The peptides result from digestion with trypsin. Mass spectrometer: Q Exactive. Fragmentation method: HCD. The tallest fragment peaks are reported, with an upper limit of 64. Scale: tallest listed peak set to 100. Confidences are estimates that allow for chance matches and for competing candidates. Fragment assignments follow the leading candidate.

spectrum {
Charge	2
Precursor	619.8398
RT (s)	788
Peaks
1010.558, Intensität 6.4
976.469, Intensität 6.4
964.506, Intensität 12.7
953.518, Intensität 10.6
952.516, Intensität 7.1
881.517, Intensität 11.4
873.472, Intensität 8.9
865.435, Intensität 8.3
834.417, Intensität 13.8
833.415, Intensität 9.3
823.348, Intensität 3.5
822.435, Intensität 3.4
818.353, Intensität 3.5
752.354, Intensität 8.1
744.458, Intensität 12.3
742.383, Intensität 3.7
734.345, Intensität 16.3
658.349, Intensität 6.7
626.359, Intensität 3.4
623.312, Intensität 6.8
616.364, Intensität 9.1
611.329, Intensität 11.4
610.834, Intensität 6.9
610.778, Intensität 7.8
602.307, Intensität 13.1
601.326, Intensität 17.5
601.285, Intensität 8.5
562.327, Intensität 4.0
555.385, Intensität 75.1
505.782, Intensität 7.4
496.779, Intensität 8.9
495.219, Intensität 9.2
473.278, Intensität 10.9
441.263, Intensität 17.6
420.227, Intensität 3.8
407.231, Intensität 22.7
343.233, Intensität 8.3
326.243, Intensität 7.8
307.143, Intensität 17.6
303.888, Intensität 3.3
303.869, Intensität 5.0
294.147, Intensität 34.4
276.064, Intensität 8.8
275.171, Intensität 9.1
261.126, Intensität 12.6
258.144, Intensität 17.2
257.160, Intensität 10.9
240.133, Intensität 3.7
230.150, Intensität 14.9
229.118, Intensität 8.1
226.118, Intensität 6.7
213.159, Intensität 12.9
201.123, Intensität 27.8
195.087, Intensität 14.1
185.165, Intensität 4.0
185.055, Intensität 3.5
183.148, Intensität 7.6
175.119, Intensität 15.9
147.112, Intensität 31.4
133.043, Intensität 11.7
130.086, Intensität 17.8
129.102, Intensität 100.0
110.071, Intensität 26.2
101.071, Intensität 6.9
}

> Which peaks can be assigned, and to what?
129.102 -> y1-H2O; 147.112 -> y1; 201.123 -> a2; 110.071 -> imm. H; 130.086 -> y1-NH3; 441.263 -> y7++; 258.144 -> y2-NH3; 734.345 -> b6-H2O; 964.506 -> b8; 744.458 -> y6; 881.517 -> y7; 611.329 -> precursor-NH3++; 257.160 -> y2-H2O; 495.219 -> b4; 275.171 -> y2; 616.364 -> y5; 496.779 -> y8-H2O++; 865.435 -> b7; 229.118 -> b2; 752.354 -> b6; 505.782 -> y8++; 610.834 -> precursor-H2O++; 101.071 -> imm. Q; 623.312 -> b5; 1010.558 -> y8; 562.327 -> y9++

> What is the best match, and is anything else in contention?
DIEHKELVQK
Reliability: 99%

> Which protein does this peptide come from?
Golgin subfamily A member 4 (GOLGA4, Q13439), residues 1556 to 1565.